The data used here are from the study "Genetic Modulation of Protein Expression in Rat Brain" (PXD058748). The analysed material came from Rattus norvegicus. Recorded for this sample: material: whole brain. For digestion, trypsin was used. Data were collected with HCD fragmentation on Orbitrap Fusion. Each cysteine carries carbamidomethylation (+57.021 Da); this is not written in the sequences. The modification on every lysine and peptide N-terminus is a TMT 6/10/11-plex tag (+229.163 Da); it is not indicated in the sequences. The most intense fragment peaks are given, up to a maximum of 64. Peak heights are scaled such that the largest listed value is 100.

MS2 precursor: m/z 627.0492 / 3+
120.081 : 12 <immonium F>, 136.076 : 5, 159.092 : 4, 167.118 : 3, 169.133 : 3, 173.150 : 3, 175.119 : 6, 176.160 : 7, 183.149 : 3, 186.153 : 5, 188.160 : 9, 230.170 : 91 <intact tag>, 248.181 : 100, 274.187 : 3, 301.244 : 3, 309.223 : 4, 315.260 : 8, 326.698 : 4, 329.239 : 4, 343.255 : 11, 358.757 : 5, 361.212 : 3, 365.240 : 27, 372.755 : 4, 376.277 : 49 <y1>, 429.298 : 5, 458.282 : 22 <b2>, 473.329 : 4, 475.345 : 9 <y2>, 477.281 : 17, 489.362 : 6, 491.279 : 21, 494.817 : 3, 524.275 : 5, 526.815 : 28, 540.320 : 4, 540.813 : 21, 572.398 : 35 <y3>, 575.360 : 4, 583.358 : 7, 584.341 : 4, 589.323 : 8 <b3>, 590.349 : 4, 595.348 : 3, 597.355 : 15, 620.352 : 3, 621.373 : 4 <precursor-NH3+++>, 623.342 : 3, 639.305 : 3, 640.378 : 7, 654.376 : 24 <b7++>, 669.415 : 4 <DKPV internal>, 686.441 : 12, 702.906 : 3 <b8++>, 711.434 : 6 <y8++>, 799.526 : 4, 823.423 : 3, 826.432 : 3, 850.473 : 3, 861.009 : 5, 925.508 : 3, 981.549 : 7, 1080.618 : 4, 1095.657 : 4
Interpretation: EVMVFDKPVK
Probability: 0.95
Theoretical neutral mass: 1878.1257 Da
Precursor error: +0.0 ppm
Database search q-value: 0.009
Taxon: Rattus norvegicus
Order taken from the database: E1-V2, V4-K7